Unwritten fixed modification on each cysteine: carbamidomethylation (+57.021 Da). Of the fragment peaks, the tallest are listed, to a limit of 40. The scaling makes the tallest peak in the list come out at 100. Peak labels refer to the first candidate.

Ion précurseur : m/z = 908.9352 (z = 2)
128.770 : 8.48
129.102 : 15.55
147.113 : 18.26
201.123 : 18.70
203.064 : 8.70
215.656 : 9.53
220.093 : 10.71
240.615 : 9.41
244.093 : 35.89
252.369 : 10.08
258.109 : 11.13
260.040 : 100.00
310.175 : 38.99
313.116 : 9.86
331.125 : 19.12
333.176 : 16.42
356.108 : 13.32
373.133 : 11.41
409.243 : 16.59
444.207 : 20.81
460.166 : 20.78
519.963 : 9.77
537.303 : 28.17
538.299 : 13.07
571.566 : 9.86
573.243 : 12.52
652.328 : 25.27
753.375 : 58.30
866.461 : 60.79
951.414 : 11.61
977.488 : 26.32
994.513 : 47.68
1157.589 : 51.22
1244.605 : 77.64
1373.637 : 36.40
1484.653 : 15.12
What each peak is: 147.113 (y(1) +K), 310.175 (y(2) +Y), 409.243 (y(3) +V), 537.303 (y(4) +Q), 652.328 (y(5) +D), 753.375 (y(6) +T), 866.461 (y(7) +L), 994.513 (y(8) +Q), 1157.589 (y(9) +Y), 1244.605 (y(10) +S), 1373.637 (y(11) +E), 201.123 (b(2) +LS), 444.207 (b(4) +DQ), 573.243 (b(5) +E), 951.414 (b(8) +SYQ), 129.102 (y(1)-H2O), 977.488 (y(8)-NH3), 203.064 (internal-SD), 244.093 (internal-DQ), 258.109 (internal-QE), 313.116 (internal-SDQ-H2O), 331.125 (internal-SDQ), 373.133 (internal-DQE), 460.166 (internal-SDQE)
Possible peptides:
#1 LSDQESYQLTDQVYK - very high
Mods: none
Chemical formula: C79H121N19O30
Calculated monoisotopic mass: 1815.8527 Da
Matched intensity: 75%
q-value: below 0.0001
From protein: Component of the piezosome (Stressosome) positive regulation of sigma(B) activity in response to salt and heat stress (BATR1942_21075, A0ABM5M4L6)
Protein's organism: Bacillus atrophaeus
Order taken from the database: L1-S2, D3-Q4

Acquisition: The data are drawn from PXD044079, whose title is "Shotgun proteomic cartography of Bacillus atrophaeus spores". The sample is from Bacillus atrophaeus ATCC 9372. The digesting enzyme was trypsin. Source instrument: Q Exactive HF.